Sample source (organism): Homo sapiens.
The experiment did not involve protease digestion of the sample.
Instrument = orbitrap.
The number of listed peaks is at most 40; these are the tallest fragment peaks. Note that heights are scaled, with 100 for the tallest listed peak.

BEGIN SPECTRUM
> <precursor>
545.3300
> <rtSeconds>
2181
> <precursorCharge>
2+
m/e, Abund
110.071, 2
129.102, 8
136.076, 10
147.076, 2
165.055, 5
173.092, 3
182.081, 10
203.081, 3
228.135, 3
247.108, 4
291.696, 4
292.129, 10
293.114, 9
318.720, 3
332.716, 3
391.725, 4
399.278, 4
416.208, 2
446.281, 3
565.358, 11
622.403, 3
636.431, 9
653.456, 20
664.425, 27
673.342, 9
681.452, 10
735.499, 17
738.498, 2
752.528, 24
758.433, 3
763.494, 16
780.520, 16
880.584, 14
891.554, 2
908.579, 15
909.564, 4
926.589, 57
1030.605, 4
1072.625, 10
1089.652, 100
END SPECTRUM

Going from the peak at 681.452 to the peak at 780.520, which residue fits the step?
The gap comes to 99.068. The residue that fits is valine (V), residue mass 99.068.

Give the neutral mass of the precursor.
Computed: 1088.645 Da. Method: (m/z − 1.00728) × 2.

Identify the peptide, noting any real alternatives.
RVRVAVVQY
Conf.: very high, 99%

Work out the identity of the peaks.
136.08 imm. Y
182.08 y1
291.70 b5^2+
292.13 y2-18
293.11 y2-17
332.72 b6-17^2+
446.28 b8-17^2+
565.36 b5-17
653.46 a6
664.43 b6-17
681.45 b6
752.53 a7
763.49 b7-17
780.52 b7
880.58 a8
891.55 b8-17
908.58 b8
1089.65 precursor